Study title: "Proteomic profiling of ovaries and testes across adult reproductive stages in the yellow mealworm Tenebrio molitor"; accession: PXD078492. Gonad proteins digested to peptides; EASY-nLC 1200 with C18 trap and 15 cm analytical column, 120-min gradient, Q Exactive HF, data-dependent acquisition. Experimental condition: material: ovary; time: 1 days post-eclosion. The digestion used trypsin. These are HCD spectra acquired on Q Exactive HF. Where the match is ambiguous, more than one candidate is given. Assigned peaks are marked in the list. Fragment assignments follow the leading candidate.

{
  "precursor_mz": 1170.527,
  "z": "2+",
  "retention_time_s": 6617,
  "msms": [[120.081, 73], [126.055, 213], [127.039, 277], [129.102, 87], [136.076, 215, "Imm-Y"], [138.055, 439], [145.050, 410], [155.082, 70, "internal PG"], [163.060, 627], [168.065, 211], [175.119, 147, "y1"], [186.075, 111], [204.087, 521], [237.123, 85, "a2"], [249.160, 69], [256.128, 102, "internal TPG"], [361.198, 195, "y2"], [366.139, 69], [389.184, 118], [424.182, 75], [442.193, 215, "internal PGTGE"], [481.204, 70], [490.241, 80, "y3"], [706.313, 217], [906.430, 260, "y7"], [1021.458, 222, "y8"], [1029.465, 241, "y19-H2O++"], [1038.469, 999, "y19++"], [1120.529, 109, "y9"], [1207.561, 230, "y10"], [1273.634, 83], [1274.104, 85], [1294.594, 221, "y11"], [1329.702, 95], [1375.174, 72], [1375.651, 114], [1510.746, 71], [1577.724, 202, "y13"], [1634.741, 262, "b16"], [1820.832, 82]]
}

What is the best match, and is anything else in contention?
YTPGTGEGPWSSVDSLSEEWR (confidence 99%)

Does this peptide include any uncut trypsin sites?
Missed sites: 0.

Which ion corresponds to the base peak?
The ion y19++ gives the peak at m/z 1038.469; it corresponds to the last 19 residues (PGTGEGPWSSVDSLSEEWR), charge 2+.

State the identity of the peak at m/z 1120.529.
m/z 1120.529: y9, the last 9 residues (VDSLSEEWR), charge 1+.

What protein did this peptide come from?
56 kDa early-staged encapsulation-inducing protein (enp-2, Q9Y1W6), residues 78 to 98; the same sequence is also encoded elsewhere (other genes: 1).